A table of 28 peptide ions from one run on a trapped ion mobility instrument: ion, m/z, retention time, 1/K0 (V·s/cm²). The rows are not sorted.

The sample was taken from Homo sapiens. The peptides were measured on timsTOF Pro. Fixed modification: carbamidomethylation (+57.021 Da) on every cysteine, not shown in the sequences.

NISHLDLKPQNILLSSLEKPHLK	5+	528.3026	66.2	0.845
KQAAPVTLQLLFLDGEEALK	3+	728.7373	94.5	0.895
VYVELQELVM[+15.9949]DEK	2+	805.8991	70.9	1.069
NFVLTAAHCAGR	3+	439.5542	36.3	0.788
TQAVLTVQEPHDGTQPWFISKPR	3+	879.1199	60.9	1.142
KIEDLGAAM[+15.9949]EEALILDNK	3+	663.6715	64.6	0.857
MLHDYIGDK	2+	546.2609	30.3	0.885
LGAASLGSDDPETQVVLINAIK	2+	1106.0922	81.4	1.238
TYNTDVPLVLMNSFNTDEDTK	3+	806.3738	88.2	0.932
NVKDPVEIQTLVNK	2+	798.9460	50.2	1.031
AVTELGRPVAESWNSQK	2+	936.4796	44.0	1.123
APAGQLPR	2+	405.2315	21.1	0.765
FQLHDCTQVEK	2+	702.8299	30.7	0.974
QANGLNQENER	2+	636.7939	14.3	0.894
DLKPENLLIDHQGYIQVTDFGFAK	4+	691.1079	86.4	0.947
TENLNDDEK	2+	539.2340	11.9	0.858
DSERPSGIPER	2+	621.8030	23.4	0.897
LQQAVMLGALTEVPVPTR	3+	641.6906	83.9	0.958
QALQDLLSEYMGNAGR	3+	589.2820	87.8	0.862
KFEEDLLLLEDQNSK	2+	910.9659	64.0	1.125
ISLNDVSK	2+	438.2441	35.5	0.779
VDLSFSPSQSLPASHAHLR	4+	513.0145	52.9	0.823
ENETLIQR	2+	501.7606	27.2	0.837
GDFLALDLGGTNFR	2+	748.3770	83.2	1.009
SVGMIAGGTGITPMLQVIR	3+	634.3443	87.2	0.917
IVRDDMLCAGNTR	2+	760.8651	33.4	1.025
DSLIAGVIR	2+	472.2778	59.6	0.822
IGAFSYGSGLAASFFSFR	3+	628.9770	101.1	0.936